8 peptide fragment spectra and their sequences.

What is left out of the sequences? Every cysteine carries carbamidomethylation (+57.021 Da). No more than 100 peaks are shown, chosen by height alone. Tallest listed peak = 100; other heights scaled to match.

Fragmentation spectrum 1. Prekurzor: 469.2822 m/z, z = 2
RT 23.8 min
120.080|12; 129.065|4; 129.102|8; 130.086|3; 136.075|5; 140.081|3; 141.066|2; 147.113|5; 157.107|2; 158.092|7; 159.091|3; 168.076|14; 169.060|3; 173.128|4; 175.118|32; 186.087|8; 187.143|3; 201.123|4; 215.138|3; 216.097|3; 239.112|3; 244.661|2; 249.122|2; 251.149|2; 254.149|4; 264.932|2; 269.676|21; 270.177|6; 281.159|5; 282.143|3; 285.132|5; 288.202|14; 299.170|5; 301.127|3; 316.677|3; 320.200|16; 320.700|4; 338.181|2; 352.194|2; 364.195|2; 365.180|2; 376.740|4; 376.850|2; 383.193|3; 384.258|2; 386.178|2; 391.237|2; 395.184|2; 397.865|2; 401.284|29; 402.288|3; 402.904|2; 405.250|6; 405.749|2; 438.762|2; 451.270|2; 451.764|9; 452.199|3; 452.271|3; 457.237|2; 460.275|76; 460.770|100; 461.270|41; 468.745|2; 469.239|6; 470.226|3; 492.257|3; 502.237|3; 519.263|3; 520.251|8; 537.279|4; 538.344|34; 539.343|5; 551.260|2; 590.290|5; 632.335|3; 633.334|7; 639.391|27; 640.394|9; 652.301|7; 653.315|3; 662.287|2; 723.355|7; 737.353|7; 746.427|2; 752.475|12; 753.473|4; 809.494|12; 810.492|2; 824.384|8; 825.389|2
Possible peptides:
  QGLTHLIR (almost certain)
Formula: C41H72N14O11; Monoisotopic mass: 936.5505 Da; Mass error: -0.7 ppm; Organism: Caenorhabditis elegans
Interpreted peaks: y(1)-H2O at 157.11 | a(2) at 158.09 | b(2)-H2O at 168.08 | b(2)-NH3 at 169.06 | y(1) at 175.12 | b(2) at 186.09 | int. LT-CO at 187.14 | int. LT at 215.14 | int. TH at 239.11 | int. HL at 251.15 | y(4)^2 at 269.68 | y(4)^2 iso1 at 270.18 | b(3)-H2O at 281.16 | b(3)-NH3 at 282.14 | y(2) at 288.20 | b(3) at 299.17 | b(6)-H2O^2 at 316.68 | y(5)^2 at 320.20 | y(5)^2 iso1 at 320.70 | int. LTH at 352.19 | y(6)^2 at 376.74 | b(4)-NH3 at 383.19 | y(3)-NH3 at 384.26 | y(3) at 401.28 | y(3) iso1 at 402.29 | y(7)^2 at 405.25 | y(7)^2 iso1 at 405.75 | parent-H2O^2 at 460.28 | parent-NH3^2 at 460.77 | parent-NH3^2 iso1 at 461.27 | b(5)-H2O at 519.26 | b(5)-NH3 at 520.25 | b(5) at 537.28 | y(4) at 538.34 | y(4) iso1 at 539.34 | b(6)-NH3 at 633.33 | y(5) at 639.39 | y(5) iso1 at 640.39 | y(6) at 752.48 | y(6) iso1 at 753.47 | y(7) at 809.49 | y(7) iso1 at 810.49

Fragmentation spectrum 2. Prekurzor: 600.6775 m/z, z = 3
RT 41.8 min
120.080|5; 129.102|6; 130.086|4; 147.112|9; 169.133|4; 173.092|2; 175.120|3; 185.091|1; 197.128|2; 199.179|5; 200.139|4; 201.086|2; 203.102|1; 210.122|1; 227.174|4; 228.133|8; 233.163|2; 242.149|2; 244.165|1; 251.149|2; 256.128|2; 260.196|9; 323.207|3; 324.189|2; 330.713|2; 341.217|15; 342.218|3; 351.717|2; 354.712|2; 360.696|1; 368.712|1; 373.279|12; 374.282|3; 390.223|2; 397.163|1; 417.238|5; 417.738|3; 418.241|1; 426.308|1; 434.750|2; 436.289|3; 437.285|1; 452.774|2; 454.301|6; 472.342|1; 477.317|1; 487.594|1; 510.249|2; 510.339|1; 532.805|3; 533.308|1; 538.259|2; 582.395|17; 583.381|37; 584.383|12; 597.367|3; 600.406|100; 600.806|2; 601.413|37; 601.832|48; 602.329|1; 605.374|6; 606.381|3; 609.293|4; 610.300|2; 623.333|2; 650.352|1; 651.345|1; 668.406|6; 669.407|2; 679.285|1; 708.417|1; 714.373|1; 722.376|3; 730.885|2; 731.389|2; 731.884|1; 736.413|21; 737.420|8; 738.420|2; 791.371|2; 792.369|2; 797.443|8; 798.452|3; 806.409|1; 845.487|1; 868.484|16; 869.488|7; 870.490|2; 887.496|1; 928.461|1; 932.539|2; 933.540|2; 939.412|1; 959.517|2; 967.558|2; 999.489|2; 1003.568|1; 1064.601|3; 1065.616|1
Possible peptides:
  LIIHGAMPVAEASHLIK (almost certain)
Formula: C82H138N22O21S; Monoisotopic mass: 1799.0128 Da; Mass error: -1.2 ppm; Organism: Caenorhabditis elegans
Interpreted peaks: y(1)-H2O at 129.10 | y(1)-NH3 at 130.09 | y(1) at 147.11 | int. PV-CO at 169.13 | int. AE-CO at 173.09 | int. PV at 197.13 | a(2) at 199.18 | int. AE at 201.09 | b(2) at 227.17 | int. IH at 251.15 | y(2) at 260.20 | b(7)^2 at 368.71 | y(3) at 373.28 | y(3) iso1 at 374.28 | y(7)-H2O^2 at 390.22 | int. HGAM at 397.16 | b(8)^2 at 417.24 | b(8)^2 iso1 at 417.74 | b(8)^2 iso2 at 418.24 | y(8)^2 at 434.75 | b(4) at 477.32 | y(14)^3 at 487.59 | y(4) at 510.34 | y(10)^2 at 532.81 | y(10)^2 iso1 at 533.31 | y(5) at 597.37 | b(6) at 605.37 | b(6) iso1 at 606.38 | y(6) at 668.41 | y(6) iso1 at 669.41 | a(7) at 708.42 | b(14)^2 at 714.37 | y(14)-NH3^2 at 722.38 | y(14)^2 at 730.89 | y(14)^2 iso1 at 731.39 | b(7) at 736.41 | b(7) iso1 at 737.42 | b(7) iso2 at 738.42 | y(7) at 797.44 | y(7) iso1 at 798.45 | y(8) at 868.48 | y(8) iso1 at 869.49 | y(8) iso2 at 870.49 | b(9) at 932.54 | b(9) iso1 at 933.54 | y(9) at 967.56 | b(10) at 1003.57 | y(10) at 1064.60

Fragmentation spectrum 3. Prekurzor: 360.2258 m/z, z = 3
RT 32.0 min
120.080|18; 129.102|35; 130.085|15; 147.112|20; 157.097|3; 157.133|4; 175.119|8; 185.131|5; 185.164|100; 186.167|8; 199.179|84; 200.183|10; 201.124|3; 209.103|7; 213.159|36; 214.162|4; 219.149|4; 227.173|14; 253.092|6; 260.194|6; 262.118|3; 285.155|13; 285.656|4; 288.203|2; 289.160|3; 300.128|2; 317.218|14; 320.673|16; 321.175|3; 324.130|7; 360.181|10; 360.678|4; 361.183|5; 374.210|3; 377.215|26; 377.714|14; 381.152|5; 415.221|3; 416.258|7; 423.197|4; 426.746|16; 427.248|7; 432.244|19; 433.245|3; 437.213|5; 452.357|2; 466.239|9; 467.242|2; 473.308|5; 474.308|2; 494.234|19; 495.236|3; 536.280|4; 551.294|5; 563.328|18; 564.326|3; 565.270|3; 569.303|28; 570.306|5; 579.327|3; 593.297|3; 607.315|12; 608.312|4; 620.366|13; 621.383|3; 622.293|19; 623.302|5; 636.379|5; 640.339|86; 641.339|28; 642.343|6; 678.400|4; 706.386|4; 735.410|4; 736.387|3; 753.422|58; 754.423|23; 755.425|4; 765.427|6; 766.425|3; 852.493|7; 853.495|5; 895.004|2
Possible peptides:
  LIVLAHDGLK (almost certain)
Formula: C50H87N13O13; Monoisotopic mass: 1077.6546 Da; Mass error: +0.9 ppm; Organism: Caenorhabditis elegans
Interpreted peaks: y(1)-H2O at 129.10 | y(1)-NH3 at 130.09 | y(1) at 147.11 | int. IV-CO at 185.16 | int. IV-CO iso1 at 186.17 | a(2) at 199.18 | a(2) iso1 at 200.18 | int. AH at 209.10 | int. IV at 213.16 | int. IV iso1 at 214.16 | b(2) at 227.17 | int. HD at 253.09 | y(2) at 260.19 | y(5)^2 at 285.16 | y(5)^2 iso1 at 285.66 | y(3) at 317.22 | y(6)^2 at 320.67 | y(6)^2 iso1 at 321.18 | int. AHD at 324.13 | y(7)^2 at 377.22 | y(7)^2 iso1 at 377.71 | int. AHDG at 381.15 | y(4)-NH3 at 415.22 | int. HDGL at 423.20 | y(8)^2 at 426.75 | y(8)^2 iso1 at 427.25 | y(4) at 432.24 | y(4) iso1 at 433.25 | int. LAHD at 437.21 | y(5)-H2O at 551.29 | y(5) at 569.30 | y(5) iso1 at 570.31 | y(6) at 640.34 | y(6) iso1 at 641.34 | y(6) iso2 at 642.34 | y(7)-H2O at 735.41 | y(7)-NH3 at 736.39 | y(7) at 753.42 | y(7) iso1 at 754.42 | y(7) iso2 at 755.43 | y(8) at 852.49 | y(8) iso1 at 853.50

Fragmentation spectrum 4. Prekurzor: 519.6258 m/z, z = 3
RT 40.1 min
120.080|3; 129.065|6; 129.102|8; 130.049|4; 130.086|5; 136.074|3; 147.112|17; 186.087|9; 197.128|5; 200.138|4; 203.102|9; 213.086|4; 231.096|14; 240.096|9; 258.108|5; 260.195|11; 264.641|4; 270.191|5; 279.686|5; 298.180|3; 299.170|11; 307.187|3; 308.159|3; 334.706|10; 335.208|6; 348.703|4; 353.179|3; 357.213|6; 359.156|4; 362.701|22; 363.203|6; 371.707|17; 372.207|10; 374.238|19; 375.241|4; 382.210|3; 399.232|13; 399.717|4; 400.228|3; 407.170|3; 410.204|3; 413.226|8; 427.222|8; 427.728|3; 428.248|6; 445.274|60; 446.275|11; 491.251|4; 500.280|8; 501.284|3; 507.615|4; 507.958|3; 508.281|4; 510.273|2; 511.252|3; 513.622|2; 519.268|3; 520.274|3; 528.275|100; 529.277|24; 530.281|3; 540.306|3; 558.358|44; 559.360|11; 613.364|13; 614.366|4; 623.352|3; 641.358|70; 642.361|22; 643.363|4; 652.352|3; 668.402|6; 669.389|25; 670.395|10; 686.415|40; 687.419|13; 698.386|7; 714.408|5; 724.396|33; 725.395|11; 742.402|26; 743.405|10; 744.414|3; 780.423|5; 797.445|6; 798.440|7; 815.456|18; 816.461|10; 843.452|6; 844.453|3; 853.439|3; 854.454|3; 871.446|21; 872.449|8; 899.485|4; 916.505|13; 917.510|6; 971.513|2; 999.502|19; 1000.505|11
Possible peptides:
  RIEEITEQIANLK (almost certain)
Formula: C67H117N19O23; Monoisotopic mass: 1555.8570 Da; Mass error: -0.9 ppm; Organism: Caenorhabditis elegans
Interpreted peaks: y(1)-H2O at 129.10 | y(1)-NH3 at 130.09 | y(1) at 147.11 | int. AN at 186.09 | int. TE-CO at 203.10 | int. TE-H2O at 213.09 | int. TE at 231.10 | int. EQ-H2O at 240.10 | int. EQ at 258.11 | y(2) at 260.20 | b(4)^2 at 264.64 | b(2) at 270.19 | y(5)^2 at 279.69 | int. IAN at 299.17 | y(3)-NH3 at 357.21 | int. TEQ at 359.16 | b(6)-H2O^2 at 362.70 | b(6)-H2O^2 iso1 at 363.20 | b(6)^2 at 371.71 | b(6)^2 iso1 at 372.21 | y(3) at 374.24 | y(3) iso1 at 375.24 | b(3)-NH3 at 382.21 | b(3) at 399.23 | y(7)-NH3^2 at 399.72 | b(7)-H2O^2 at 427.22 | b(7)-H2O^2 iso1 at 427.73 | y(4)-NH3 at 428.25 | y(4) at 445.27 | y(4) iso1 at 446.28 | b(8)-H2O^2 at 491.25 | a(4) at 500.28 | a(4) iso1 at 501.28 | b(4)-NH3 at 511.25 | parent-H2O^3 at 513.62 | b(4) at 528.28 | b(4) iso1 at 529.28 | b(4) iso2 at 530.28 | y(5) at 558.36 | y(5) iso1 at 559.36 | a(5) at 613.36 | a(5) iso1 at 614.37 | b(5)-H2O at 623.35 | b(5) at 641.36 | b(5) iso1 at 642.36 | b(5) iso2 at 643.36 | y(6)-NH3 at 669.39 | y(6)-NH3 iso1 at 670.40 | y(6) at 686.42 | y(6) iso1 at 687.42 | a(6) at 714.41 | b(6)-H2O at 724.40 | b(6)-H2O iso1 at 725.40 | b(6) at 742.40 | b(6) iso1 at 743.41 | b(6) iso2 at 744.41 | y(7)-H2O at 797.45 | y(7)-NH3 at 798.44 | y(7) at 815.46 | y(7) iso1 at 816.46 | a(7) at 843.45 | a(7) iso1 at 844.45 | b(7)-H2O at 853.44 | b(7) at 871.45 | b(7) iso1 at 872.45 | y(8)-NH3 at 899.49 | y(8) at 916.51 | y(8) iso1 at 917.51 | a(8) at 971.51 | b(8) at 999.50 | b(8) iso1 at 1000.51

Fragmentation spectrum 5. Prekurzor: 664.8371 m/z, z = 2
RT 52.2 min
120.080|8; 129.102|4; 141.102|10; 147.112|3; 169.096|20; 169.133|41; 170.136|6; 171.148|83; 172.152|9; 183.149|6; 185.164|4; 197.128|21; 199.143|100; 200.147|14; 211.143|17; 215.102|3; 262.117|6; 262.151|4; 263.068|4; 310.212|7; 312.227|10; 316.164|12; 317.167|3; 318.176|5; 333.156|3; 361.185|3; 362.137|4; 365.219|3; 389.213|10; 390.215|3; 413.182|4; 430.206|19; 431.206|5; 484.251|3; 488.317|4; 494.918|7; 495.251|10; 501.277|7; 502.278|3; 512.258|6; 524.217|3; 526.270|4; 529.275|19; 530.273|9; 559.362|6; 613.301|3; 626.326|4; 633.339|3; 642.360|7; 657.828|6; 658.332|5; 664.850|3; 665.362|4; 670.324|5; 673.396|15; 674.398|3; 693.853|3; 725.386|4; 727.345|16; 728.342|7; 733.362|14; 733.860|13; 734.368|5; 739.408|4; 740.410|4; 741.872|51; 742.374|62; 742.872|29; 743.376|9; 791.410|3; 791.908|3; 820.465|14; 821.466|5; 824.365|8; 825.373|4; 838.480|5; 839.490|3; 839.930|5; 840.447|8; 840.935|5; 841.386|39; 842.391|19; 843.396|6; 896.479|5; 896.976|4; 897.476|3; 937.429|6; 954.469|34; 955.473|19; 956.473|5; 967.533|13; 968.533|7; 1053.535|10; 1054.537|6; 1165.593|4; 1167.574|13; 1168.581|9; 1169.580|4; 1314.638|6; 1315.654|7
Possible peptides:
  VDM(ox)FFNALISR (highly likely)
Formula: C60H93N15O17S; Monoisotopic mass: 1327.6595 Da; Mass error: +0.1 ppm; Organism: Caenorhabditis elegans
Interpreted peaks: imm. F at 120.08 | b(2) at 215.10 | y(2) at 262.15 | b(3) at 362.14 | y(4) at 488.32 | y(6) at 673.40 | y(6) iso1 at 674.40 | y(7) at 820.47 | y(7) iso1 at 821.47 | y(8) at 967.53 | y(8) iso1 at 968.53 | y(10)-CH4SO at 1165.59

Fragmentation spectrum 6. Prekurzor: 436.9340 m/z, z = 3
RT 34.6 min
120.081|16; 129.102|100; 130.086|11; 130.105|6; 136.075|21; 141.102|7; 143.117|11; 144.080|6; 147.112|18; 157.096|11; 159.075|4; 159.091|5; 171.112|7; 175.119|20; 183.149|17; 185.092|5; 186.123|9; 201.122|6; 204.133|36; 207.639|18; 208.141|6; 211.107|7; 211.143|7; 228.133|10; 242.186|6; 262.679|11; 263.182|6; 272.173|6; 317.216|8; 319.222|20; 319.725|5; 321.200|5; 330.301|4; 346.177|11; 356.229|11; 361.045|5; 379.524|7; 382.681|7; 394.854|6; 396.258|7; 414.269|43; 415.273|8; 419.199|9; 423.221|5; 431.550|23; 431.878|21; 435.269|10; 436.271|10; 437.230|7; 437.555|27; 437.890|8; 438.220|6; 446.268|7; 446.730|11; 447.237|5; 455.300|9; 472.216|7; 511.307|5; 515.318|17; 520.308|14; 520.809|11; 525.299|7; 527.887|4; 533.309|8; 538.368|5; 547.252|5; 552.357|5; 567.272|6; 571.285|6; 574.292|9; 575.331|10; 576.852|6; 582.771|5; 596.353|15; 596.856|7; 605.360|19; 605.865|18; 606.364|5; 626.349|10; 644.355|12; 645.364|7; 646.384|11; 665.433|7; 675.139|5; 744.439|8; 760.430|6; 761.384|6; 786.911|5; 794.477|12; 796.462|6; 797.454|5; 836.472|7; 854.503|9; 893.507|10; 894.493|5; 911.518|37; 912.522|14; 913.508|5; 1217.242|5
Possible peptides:
  VGLKGPLETPIGK (almost certain)
Formula: C60H105N15O17; Monoisotopic mass: 1307.7813 Da; Mass error: -0.9 ppm; Organism: Caenorhabditis elegans
Interpreted peaks: a(2) at 129.10 | y(1)-NH3 at 130.09 | a(2) iso1 at 130.11 | int. GL-CO at 143.12 | y(1) at 147.11 | b(2) at 157.10 | int. GL at 171.11 | int. PL-CO at 183.15 | y(2)-H2O at 186.12 | y(2) at 204.13 | y(4)^2 at 207.64 | y(4)^2 iso1 at 208.14 | int. PL at 211.14 | a(3) at 242.19 | y(3) at 317.22 | int. GLKG at 356.23 | y(4)-H2O at 396.26 | y(4) at 414.27 | y(4) iso1 at 415.27 | b(5) at 455.30 | y(10)-H2O^2 at 511.31 | y(5) at 515.32 | y(10)^2 at 520.31 | y(10)^2 iso1 at 520.81 | b(6) at 552.36 | y(11)^2 at 576.85 | y(12)-H2O^2 at 596.35 | y(12)-H2O^2 iso1 at 596.86 | y(12)^2 at 605.36 | y(12)^2 iso1 at 605.87 | y(12)^2 iso2 at 606.36 | y(6)-H2O at 626.35 | y(6) at 644.36 | y(6) iso1 at 645.36 | b(7) at 665.43 | b(8) at 794.48 | y(8)-H2O at 836.47 | y(8) at 854.50 | y(9)-H2O at 893.51 | y(9)-NH3 at 894.49 | y(9) at 911.52 | y(9) iso1 at 912.52

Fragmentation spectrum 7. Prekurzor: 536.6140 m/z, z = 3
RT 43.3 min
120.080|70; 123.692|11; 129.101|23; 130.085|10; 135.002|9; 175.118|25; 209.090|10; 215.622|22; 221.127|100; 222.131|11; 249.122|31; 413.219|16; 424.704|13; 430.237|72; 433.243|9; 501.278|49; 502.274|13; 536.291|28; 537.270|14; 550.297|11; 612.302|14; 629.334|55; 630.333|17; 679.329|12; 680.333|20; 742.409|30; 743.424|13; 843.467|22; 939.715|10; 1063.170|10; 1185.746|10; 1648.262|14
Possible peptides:
  TFLASNMTLQAPSAR (almost certain)
Formula: C69H114N20O22S; Monoisotopic mass: 1606.8137 Da; Mass error: +4.0 ppm; Organism: Caenorhabditis elegans
Interpreted peaks: imm. F at 120.08 | y(1) at 175.12 | y(4)^2 at 215.62 | a(2) at 221.13 | a(2) iso1 at 222.13 | b(2) at 249.12 | y(4)-NH3 at 413.22 | y(4) at 430.24 | b(4) at 433.24 | y(5) at 501.28 | b(5)-H2O at 502.27 | y(6)-NH3 at 612.30 | y(6) at 629.33 | y(6) iso1 at 630.33 | y(7) at 742.41 | y(8) at 843.47

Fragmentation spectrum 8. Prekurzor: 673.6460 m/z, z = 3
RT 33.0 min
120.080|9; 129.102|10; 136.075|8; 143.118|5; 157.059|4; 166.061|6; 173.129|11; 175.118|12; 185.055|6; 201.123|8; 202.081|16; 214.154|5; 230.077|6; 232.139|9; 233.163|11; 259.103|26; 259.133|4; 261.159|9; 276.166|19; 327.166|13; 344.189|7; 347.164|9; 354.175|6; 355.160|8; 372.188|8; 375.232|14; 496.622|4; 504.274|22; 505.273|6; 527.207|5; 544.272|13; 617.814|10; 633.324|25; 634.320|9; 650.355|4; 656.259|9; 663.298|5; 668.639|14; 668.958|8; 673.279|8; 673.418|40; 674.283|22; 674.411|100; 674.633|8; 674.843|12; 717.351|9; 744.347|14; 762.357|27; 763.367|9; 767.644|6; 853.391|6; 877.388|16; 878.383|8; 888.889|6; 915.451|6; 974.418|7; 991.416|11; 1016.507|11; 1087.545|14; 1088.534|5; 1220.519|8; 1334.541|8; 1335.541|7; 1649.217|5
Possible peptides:
  SNGLLTVNDNNDEEEVTR (almost certain)
Formula: C80H131N25O36; Monoisotopic mass: 2017.9189 Da; Mass error: -1.3 ppm; Organism: Caenorhabditis elegans
Interpreted peaks: int. TV-CO at 173.13 | y(1) at 175.12 | b(2)-NH3 at 185.06 | int. TV at 201.12 | b(2) at 202.08 | int. ND at 230.08 | b(3) at 259.10 | y(2) at 276.17 | a(4) at 344.19 | b(4)-H2O at 354.18 | b(4)-NH3 at 355.16 | b(4) at 372.19 | y(3) at 375.23 | y(4) at 504.27 | y(4) iso1 at 505.27 | y(5) at 633.32 | y(6)-H2O at 744.35 | y(6) at 762.36 | y(7) at 877.39 | y(7) iso1 at 878.38 | y(8) at 991.42 | y(11) at 1334.54 | y(11) iso1 at 1335.54

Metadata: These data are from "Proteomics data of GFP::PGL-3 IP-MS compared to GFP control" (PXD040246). Sample organism: Caenorhabditis elegans. Conditions of this sample: material: embryos; treatment: heat stress (26 °C); extract: GFP-Trap immunoprecipitation. Peptides were generated by digestion with trypsin. Instrument: Orbitrap Exploris 480, HCD.